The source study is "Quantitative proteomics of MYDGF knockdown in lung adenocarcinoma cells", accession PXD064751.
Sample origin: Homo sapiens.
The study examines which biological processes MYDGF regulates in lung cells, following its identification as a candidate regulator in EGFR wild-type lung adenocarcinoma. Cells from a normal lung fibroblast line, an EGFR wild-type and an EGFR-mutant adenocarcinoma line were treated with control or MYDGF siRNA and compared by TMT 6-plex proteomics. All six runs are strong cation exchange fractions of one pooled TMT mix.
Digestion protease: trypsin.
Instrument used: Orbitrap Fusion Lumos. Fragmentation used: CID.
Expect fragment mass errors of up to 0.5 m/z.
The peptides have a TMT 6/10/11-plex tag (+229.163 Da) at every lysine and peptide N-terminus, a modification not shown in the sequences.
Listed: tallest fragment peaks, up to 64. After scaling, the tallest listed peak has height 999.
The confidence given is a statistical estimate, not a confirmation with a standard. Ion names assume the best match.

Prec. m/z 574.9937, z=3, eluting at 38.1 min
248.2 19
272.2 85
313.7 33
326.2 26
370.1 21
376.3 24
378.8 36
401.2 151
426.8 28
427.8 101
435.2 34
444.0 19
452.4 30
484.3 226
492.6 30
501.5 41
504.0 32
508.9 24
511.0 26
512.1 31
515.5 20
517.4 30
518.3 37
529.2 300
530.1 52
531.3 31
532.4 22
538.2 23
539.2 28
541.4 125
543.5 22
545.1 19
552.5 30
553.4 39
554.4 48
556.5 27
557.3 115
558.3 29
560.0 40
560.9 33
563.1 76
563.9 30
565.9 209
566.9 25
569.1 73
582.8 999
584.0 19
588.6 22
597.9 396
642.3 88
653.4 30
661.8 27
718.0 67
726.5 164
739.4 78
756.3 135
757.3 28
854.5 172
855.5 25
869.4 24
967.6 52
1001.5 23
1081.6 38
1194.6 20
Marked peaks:
- 272.2: y2 +PR
- 401.2: y3 +E
- 529.2: y4 +Q
- 642.3: y5 +I
- 756.3: y6 +N
- 378.8: y6^2+
- 869.4: y7 +I
- 435.2: y7^2+
- 492.6: y8^2+ +D
- 739.4: b5
- 854.5: b6 +D
- 427.8: b6^2+
- 967.6: b7 +I
- 1081.6: b8 +N
- 541.4: b8^2+
- 661.8: b10^2+ +IQ
- 726.5: b11^2+ +E
- 597.9: y10^2+ or b9^2+
- 530.1: y4 13C
- 757.3: y6 13C
- 855.5: b6 13C
Top candidate: GELPLDINIQEPR - 99%
Molecular formula: C73[13C]4H128N19[15N]O24
Precursor mass error: +4.5 ppm
Intensity explained: 44%
Backbone bonds with an ion: 7 of 12
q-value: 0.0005
Organism: Homo sapiens
Neutral mass: 1721.959 Da
Order taken from the database: G1-L5, P12-R13